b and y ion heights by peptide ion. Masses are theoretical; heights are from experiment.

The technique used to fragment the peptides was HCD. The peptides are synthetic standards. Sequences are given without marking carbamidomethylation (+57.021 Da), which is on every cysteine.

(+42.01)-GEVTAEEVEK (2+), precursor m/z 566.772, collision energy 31
- Mz 147.113 Int 180 y1
- Mz 229.082 Int 440 b2
- Mz 276.155 Int 110 y2
- Mz 328.150 Int 220 b3
- Mz 375.224 Int 90 y3
- Mz 429.198 Int 170 b4
- Mz 500.235 Int 20 b5
- Mz 504.266 Int 150 y4
- Mz 633.309 Int 220 y5
- Mz 704.346 Int 440 y6
- Mz 805.394 Int 999 y7
- Mz 904.462 Int 150 y8

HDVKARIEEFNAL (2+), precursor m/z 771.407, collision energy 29
- Mz 132.102 Int 30 y1
- Mz 203.139 Int 90 y2
- Mz 253.093 Int 919 b2
- Mz 317.182 Int 60 y3
- Mz 352.162 Int 230 b3
- Mz 354.201 Int 40 b6++
- Mz 464.250 Int 20 y4
- Mz 475.264 Int 30 b8++
- Mz 480.257 Int 40 b4
- Mz 539.786 Int 150 b9++
- Mz 551.294 Int 30 b5
- Mz 613.320 Int 310 b10++
- Mz 645.364 Int 40 y11++
- Mz 670.341 Int 999 b11++
- Mz 702.878 Int 90 y12++
- Mz 705.860 Int 999 b12++
- Mz 707.395 Int 70 b6
- Mz 820.479 Int 30 b7
- Mz 949.521 Int 110 b8
- Mz 991.521 Int 50 y8
- Mz 1062.558 Int 140 y9
- Mz 1078.564 Int 130 b9
- Mz 1190.653 Int 250 y10
- Mz 1225.632 Int 130 b10
- Mz 1289.721 Int 440 y11
- Mz 1339.675 Int 60 b11
- Mz 1404.748 Int 270 y12

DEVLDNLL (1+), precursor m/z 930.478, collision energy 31
- Mz 245.077 Int 999 b2
- Mz 344.145 Int 729 b3
- Mz 457.229 Int 130 b4
- Mz 572.256 Int 120 b5
- Mz 686.299 Int 60 b6
- Mz 799.383 Int 150 b7

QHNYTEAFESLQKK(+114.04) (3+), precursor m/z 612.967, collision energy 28
- Mz 261.156 Int 230 y1
- Mz 266.125 Int 80 b2
- Mz 322.643 Int 50 b5++
- Mz 359.216 Int 50 y5++
- Mz 380.168 Int 60 b3
- Mz 387.164 Int 80 b6++
- Mz 389.251 Int 340 y2
- Mz 422.683 Int 210 b7++
- Mz 496.217 Int 110 b8++
- Mz 497.272 Int 110 y7++
- Mz 517.309 Int 350 y3
- Mz 560.738 Int 70 b9++
- Mz 630.393 Int 320 y4
- Mz 644.279 Int 50 b5
- Mz 717.425 Int 999 y5
- Mz 773.321 Int 230 b6
- Mz 844.358 Int 749 b7
- Mz 846.468 Int 529 y6
- Mz 991.427 Int 180 b8
- Mz 993.536 Int 170 y7
- Mz 1120.469 Int 70 b9

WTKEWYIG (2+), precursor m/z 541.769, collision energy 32
- Mz 189.123 Int 739 y2
- Mz 288.134 Int 180 b2
- Mz 447.711 Int 100 b6++
- Mz 545.272 Int 250 b4
- Mz 731.351 Int 220 b5
- Mz 795.404 Int 150 y6
- Mz 894.414 Int 999 b6
- Mz 896.451 Int 130 y7

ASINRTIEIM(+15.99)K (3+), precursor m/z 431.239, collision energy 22
- Mz 147.113 Int 20 y1
- Mz 159.076 Int 170 b2
- Mz 294.148 Int 20 y2
- Mz 322.180 Int 30 b6++
- Mz 407.232 Int 40 y3
- Mz 453.758 Int 30 y7++
- Mz 510.779 Int 440 y8++
- Mz 536.275 Int 110 y4
- Mz 542.305 Int 10 b5
- Mz 567.321 Int 999 y9++
- Mz 610.837 Int 719 y10++
- Mz 643.352 Int 40 b6
- Mz 649.359 Int 20 y5

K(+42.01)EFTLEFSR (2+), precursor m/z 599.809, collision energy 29
- Mz 175.119 Int 50 y1
- Mz 262.151 Int 60 y2
- Mz 300.155 Int 410 b2
- Mz 409.219 Int 130 y3
- Mz 447.224 Int 130 b3
- Mz 538.262 Int 200 y4
- Mz 548.271 Int 40 b4
- Mz 651.346 Int 210 y5
- Mz 661.356 Int 10 b5
- Mz 752.394 Int 380 y6
- Mz 899.462 Int 999 y7
- Mz 1028.505 Int 280 y8